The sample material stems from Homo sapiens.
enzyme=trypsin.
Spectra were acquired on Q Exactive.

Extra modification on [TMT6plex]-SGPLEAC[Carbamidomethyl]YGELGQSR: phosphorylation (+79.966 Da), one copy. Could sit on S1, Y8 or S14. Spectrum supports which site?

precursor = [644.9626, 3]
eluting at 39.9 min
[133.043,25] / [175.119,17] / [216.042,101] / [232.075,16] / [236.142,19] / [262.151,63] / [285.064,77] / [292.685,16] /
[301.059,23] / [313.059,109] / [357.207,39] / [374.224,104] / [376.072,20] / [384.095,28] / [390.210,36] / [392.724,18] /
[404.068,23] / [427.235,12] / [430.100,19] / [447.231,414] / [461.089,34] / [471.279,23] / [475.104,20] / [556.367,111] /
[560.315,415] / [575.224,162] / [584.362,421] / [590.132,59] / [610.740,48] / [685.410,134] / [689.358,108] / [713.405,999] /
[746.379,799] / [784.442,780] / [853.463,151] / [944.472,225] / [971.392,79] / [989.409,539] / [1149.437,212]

Localized to Y8: [TMT6plex]-SGPLEAC[Carbamidomethyl]Y[Phospho]GELGQSR. What is seen for y(4)+ at 447.231, y(5)+ at 560.315 and y(7)+ at 746.379 fits Y8 and does not fit S14. With the modification on Y8 there is a fit to b(5)+ at 713.405, b(6)+ at 784.442 and y(8)+ at 989.409; with it on S1 there is not.

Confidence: confident, 99%
Fragment matches: {"133.043": "imm. C(cam)", "175.119": "y(1)+", "216.042": "imm. Y(ph)", "232.075": "AC[Carbamidomethyl] internal", "262.151": "y(2)+", "301.059": "Y[Phospho]G internal", "374.224": "b(2)+", "376.072": "C[Carbamidomethyl]Y[Phospho]-CO internal", "390.210": "y(3)+", "404.068": "C[Carbamidomethyl]Y[Phospho] internal", "430.100": "Y[Phospho]GE internal", "447.231": "y(4)+", "461.089": "C[Carbamidomethyl]Y[Phospho]G internal", "471.279": "b(3)+", "475.104": "AC[Carbamidomethyl]Y[Phospho] internal", "556.367": "a(4)+", "560.315": "y(5)+", "575.224": "y(9)++", "584.362": "b(4)+", "590.132": "C[Carbamidomethyl]Y[Phospho]GE internal", "610.740": "y(10)++", "685.410": "a(5)+", "689.358": "y(6)+", "713.405": "b(5)+", "746.379": "y(7)+", "784.442": "b(6)+", "944.472": "b(7)+", "971.392": "y(8)-H2O+", "989.409": "y(8)+", "1149.437": "y(9)+"}